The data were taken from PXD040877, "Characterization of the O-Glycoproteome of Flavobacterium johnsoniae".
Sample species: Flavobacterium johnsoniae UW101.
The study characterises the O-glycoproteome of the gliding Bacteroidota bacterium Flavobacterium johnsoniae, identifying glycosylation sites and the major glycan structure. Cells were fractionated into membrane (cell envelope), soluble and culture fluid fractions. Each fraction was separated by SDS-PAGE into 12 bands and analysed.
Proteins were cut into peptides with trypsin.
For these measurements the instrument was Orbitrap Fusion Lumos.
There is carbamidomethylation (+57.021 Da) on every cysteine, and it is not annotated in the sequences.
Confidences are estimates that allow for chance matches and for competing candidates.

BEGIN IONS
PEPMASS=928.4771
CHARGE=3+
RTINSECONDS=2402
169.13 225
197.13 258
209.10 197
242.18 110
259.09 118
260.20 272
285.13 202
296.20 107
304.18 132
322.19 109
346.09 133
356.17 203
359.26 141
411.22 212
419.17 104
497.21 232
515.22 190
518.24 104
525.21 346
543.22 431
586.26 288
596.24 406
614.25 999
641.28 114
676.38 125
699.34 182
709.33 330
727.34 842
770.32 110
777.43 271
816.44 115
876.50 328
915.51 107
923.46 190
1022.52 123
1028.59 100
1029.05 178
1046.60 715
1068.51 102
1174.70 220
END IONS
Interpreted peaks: 260.20: y_2 +IK, 359.26: y_3 +V, 676.38: y_6 +TTD, 777.43: y_7 +T, 876.50: y_8 +V, 1046.60: y_10 +GI, 1174.70: y_11 +K, 1029.05: y_19^2, 259.09: b_2 +EE, 543.22: b_4 +FH, 614.25: b_5 +A, 727.34: b_6 +L, 923.46: b_8 +PV, 1022.52: b_9 +V, 242.18: y_2-H2O, 1028.59: y_10-H2O, 525.21: b_4-H2O, 596.24: b_5-H2O, 709.33: b_6-H2O, 515.22: a_4, 586.26: a_5, 699.34: a_6, 169.13: int. PV-CO, 197.13: int. PV, 209.10: int. HA, 285.13: int. FH, 296.20: int. PVV, 322.19: int. HAL, 346.09: int. DN[+0.9840]D, 356.17: int. FHA, 411.22: int. PVVD, 419.17: int. TTTD, 641.28: int. PVVDN[+0.9840]D
Putative peptide: EEFHALPVVDN[+0.9840]DELKGIVTTTDVIK
Certainty: strong
Mods: deamidation on N11
Calculated monoisotopic mass: 2782.4277 Da
Matched intensity: 91%
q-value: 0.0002
Species: Flavobacterium johnsoniae
Neutral mass: 2782.409 Da